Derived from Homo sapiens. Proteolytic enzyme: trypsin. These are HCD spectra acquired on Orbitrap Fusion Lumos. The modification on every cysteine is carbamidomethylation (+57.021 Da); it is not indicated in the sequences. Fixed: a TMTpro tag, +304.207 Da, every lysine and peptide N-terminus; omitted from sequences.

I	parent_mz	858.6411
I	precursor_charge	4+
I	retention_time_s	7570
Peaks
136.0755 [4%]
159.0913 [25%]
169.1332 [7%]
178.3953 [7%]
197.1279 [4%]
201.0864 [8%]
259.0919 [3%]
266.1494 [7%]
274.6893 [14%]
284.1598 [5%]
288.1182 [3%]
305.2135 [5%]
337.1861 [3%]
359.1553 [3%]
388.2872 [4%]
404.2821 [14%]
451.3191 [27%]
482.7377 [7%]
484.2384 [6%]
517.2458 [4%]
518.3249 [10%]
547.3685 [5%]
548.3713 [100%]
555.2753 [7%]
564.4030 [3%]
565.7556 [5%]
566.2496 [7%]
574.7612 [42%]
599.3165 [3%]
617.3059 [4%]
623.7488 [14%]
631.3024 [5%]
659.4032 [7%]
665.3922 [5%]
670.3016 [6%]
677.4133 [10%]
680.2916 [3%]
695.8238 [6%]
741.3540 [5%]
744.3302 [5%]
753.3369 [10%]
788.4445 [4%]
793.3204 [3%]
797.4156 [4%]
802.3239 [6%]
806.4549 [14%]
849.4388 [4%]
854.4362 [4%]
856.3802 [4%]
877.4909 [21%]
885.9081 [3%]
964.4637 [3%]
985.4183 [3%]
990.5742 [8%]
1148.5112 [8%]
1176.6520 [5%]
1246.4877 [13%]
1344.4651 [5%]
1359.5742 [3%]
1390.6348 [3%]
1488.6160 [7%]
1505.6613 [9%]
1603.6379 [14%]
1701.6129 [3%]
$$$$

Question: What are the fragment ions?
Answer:
m/z 451.3191: y1
m/z 548.3713: y2
m/z 274.6893: y2^2+
m/z 677.4133: y3
m/z 806.4549: y4
m/z 877.4909: y5
m/z 990.5742: y6
m/z 1176.6520: y7
m/z 404.2821: b1
m/z 518.3249: b2
m/z 665.3922: b3
m/z 1344.4651: b8
m/z 1701.6129: b11
m/z 659.4032: y3-18
m/z 788.4445: y4-18
m/z 849.4388: b5-98
m/z 964.4637: b6-98
m/z 1246.4877: b8-98
m/z 1359.5742: b9-98
m/z 1488.6160: b10-98
m/z 1603.6379: b11-98
m/z 169.1332: internal PV-28
m/z 197.1279: internal PV
m/z 201.0864: internal AE
m/z 259.0919: internal EE
m/z 266.1494: internal PVS-18
m/z 284.1598: internal PVS
m/z 288.1182: internal SAE
m/z 359.1553: internal SAEA
m/z 484.2384: internal PVSAE
m/z 555.2753: internal PVSAEA
m/z 159.0913: imm. W
m/z 305.2135: tag ion

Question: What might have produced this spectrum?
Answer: VNFS(ph)DDS(ph)DLEDPVSAEAWLAEEPK
Probability correct: 0.99
Lower-ranked matches: n/a

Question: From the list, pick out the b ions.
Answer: b1, b2, b3, b8 and b11.

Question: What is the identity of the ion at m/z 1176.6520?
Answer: Peak at m/z 1176.6520, assigned y7: the last 7 residues (WLAEEPK), charge 1+.

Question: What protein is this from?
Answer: Separin (ESPL1, Q14674), residues 1393 to 1416.

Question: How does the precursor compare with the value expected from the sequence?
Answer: The theoretical m/z is 858.6421, which gives an error of -1.1 ppm.